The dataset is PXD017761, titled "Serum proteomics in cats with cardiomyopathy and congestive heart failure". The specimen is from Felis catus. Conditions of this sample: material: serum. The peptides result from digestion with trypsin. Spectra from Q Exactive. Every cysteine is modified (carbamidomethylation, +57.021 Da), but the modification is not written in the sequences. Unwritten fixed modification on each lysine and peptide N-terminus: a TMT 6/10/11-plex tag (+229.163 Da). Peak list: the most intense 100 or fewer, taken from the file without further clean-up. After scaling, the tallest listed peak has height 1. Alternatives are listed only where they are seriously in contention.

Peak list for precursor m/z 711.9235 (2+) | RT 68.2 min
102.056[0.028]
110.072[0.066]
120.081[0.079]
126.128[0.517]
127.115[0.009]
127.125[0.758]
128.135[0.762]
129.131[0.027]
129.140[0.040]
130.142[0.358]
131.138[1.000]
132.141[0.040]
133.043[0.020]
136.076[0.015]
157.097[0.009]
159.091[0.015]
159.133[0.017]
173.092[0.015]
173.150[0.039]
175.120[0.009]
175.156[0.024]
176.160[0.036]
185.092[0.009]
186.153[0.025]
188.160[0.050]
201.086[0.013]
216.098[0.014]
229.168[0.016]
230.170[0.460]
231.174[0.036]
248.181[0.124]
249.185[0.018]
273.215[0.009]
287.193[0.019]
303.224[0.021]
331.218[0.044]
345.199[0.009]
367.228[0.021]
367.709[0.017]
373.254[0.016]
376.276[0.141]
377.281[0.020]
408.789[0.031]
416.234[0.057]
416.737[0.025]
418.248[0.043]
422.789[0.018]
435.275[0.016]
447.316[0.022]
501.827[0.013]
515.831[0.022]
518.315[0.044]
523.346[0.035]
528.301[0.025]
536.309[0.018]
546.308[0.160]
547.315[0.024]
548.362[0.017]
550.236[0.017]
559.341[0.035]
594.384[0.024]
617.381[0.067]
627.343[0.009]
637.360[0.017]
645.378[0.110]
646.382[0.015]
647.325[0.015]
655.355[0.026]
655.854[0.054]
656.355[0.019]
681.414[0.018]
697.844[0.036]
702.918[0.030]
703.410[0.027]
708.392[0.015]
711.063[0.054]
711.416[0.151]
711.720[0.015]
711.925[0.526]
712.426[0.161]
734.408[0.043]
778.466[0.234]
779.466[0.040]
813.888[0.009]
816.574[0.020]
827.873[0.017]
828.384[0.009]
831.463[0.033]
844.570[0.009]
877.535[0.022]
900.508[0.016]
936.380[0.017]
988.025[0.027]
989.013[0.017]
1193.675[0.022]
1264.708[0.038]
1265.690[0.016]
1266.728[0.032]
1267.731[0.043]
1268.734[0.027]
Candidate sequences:
* TSQVPSAFK (confidence 99%)
Mods: only the fixed ones | Chemical formula: C59[13C]8H109N13[15N]2O18 | Theoretical neutral mass: 1421.8284 Da | Protein: Complement component C9 (C9, A0ABI8A5A3) | Location: 552-560 | Organism: Felis catus
Matched peaks: 376.276 [y(1)] | 523.346 [y(2)] | 594.384 [y(3)] | 681.414 [y(4)] | 778.466 [y(5)] | 877.535 [y(6)] | 331.218 [b(1)] | 418.248 [b(2)] | 546.308 [b(3)] | 645.378 [b(4)] | 528.301 [b(3)-H2O] | 303.224 [a(1)] | 518.315 [a(3)] | 617.381 [a(4)] | 702.918 [parent-H2O²⁺] | 703.410 [parent-NH3²⁺] | 711.925 [parent²⁺] | 120.081 [immonium F] | 230.170 [intact tag] | 126.128 [reporter ion] | 127.125 [reporter ion] | 128.135 [reporter ion] | 129.131 [reporter ion] | 129.140 [reporter ion] | 130.142 [reporter ion] | 131.138 [reporter ion] | 132.141 [reporter ion M+1] | 231.174 [intact tag M+1] | 377.281 [y(1) M+1] | 547.315 [b(3) M+1] | 646.382 [b(4) M+1] | 712.426 [parent²⁺ M+1] | 779.466 [y(5) M+1]